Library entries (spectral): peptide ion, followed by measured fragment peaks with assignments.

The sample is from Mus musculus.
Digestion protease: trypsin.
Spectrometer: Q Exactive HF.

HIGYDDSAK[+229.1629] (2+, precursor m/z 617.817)
136.076=126 = imm Y
138.066=88
156.123=19
158.093=23
158.136=17
166.061=21
173.150=42
175.119=78
175.157=21
176.160=56
178.134=479
186.153=31
188.160=48
193.097=46 = internal-GY-CO
197.129=20
206.129=65
212.662=58
214.155=28
216.098=28
218.150=19
221.092=16 = internal-GY
221.161=27
223.156=999 = a2
229.167=25
230.170=738 = whole tag
234.124=23
248.181=65
251.150=282 = b2
273.212=30
290.146=21
290.161=144 = b3-H2O
301.207=42
308.172=21 = b3
313.244=18
331.255=22
356.067=19
358.229=62
359.250=23 = y1-NH3
376.276=794 = y1
386.260=21
417.288=33
419.243=46
444.293=23
445.276=24
447.313=165 = y2
467.293=71
475.344=20
489.360=105
495.288=45
505.319=20
534.345=287 = y3
546.382=25
584.362=20
599.409=116
600.392=272
643.435=51
649.372=136 = y4
677.447=17
740.487=101
764.399=76 = y5
927.462=30 = y6
966.473=22 = y7-H2O
984.484=175 = y7
1097.572=30 = y8
Confidence: 99%

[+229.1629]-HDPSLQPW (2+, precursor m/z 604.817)
120.081=19
125.071=23
146.060=19
157.098=20 = internal-PS-CO
159.092=39 = imm W
167.082=25 = internal-PS-H2O
173.150=46
175.157=31
176.160=46
181.097=39
185.093=15 = internal-PS
186.153=20
188.071=246
188.160=38
205.098=200 = y1
208.108=38
209.092=31
230.171=461 = whole tag
241.632=50
248.181=62
253.093=19
256.145=21
282.109=19 = internal-DPS-H2O
290.159=47
300.119=15 = internal-DPS
302.150=611 = y2
304.043=20
319.677=57
324.669=129 = b4-H2O++
333.674=71 = b4++
339.235=82 = a1
352.253=72
361.211=27
367.230=236 = b1
376.276=44
384.256=21
410.272=28
412.198=26 = y3-H2O
426.235=15 = internal-PSLQ
481.254=20
482.257=999 = b2
579.310=24 = b3
582.340=20
636.329=15
638.347=85 = a4
648.332=132 = b4-H2O
666.342=211 = b4
703.372=19
733.421=18
751.431=189 = a5
761.418=22 = b5-H2O
779.426=78 = b5
796.453=44
806.413=22
849.436=29
850.440=75
879.490=21 = a6
907.485=40 = b6
1005.545=18
1006.546=38
1033.551=16
1049.573=60
1050.572=124
1051.573=124
Confidence: 99%